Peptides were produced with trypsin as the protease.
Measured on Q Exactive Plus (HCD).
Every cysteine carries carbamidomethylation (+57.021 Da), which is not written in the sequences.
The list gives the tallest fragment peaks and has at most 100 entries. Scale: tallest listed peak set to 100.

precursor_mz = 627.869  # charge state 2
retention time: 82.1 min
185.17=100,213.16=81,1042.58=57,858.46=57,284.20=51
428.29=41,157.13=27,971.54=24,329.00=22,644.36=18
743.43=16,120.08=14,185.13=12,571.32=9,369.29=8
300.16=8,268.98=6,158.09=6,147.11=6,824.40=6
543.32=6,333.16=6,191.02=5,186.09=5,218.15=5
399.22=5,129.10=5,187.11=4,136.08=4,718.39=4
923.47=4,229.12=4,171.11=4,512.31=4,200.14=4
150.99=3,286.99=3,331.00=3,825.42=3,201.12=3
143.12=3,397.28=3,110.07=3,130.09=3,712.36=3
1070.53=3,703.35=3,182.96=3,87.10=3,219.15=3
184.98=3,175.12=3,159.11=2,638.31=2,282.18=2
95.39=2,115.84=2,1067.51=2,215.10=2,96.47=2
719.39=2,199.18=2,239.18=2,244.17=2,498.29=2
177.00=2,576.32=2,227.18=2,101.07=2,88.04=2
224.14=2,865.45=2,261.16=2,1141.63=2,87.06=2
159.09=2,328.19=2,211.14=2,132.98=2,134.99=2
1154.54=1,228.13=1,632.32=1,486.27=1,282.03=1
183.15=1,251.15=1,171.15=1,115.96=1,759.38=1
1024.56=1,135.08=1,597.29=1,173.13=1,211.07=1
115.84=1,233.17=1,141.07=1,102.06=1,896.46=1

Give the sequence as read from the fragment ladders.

The neutral mass of the precursor (m/z 627.869, 2+) is 1253.723 Da.

y series read C-terminus first; origin at water plus a proton (19.018):
y1 147.11: +128.09 = K
y2 218.15: +71.04 = A
y4 428.29: +210.14 = possibly L/I + P
y5 543.32: +115.03 = D
y6 644.36: +101.04 = T
y7 743.43: +99.07 = V
y8 858.46: +115.03 = D
y9 971.54: +113.08 = L/I
y10 1042.58: +71.04 = A
From the final y ion to the full peptide (MH+): 212.15 = possibly L/I + V

The b series goes from the N-terminus, and its starting value is a proton (1.007):
b2 213.16: +212.15 = possibly L/I + V
b3 284.20: +71.04 = A
b4 397.28: +113.08 = L/I
b5 512.31: +115.03 = D

These singly charged ions give only part of the sequence: [212.15]ALDVTD[210.14]AK. Mass does not tell L from I, so L stands for either.

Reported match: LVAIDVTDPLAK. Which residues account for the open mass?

212.15 = LV (calculated 212.152)
210.14 = PL (calculated 210.137)
Its calculated mass is 1253.723 Da, and the precursor gives 1253.723.

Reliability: very strong
Explained peaks: 88.04 is imm D, 129.10 is y1-H2O+, 130.09 is y1-NH3+, 143.12 is internal VA-CO, 147.11 is y1+, 157.13 is internal AI-CO, 171.11 is internal VA, 183.15 is internal PL-CO, 185.13 is internal AI, 185.17 is a2+, 187.11 is internal DV-CO, 200.14 is y2-H2O+, 201.12 is y2-NH3+, 211.14 is internal PL, 213.16 is b2+, 215.10 is internal DV, 218.15 is y2+, 229.12 is internal ID, 282.18 is internal PLA, 284.20 is b3+, 300.16 is internal AID, 328.19 is internal IDV, 369.29 is a4+, 397.28 is b4+, 399.22 is internal VAID, 428.29 is y4+, 486.27 is y9++, 512.31 is b5+, 543.32 is y5+, 571.32 is y11++, 644.36 is y6+, 743.43 is y7+, 858.46 is y8+, 971.54 is y9+, 1042.58 is y10+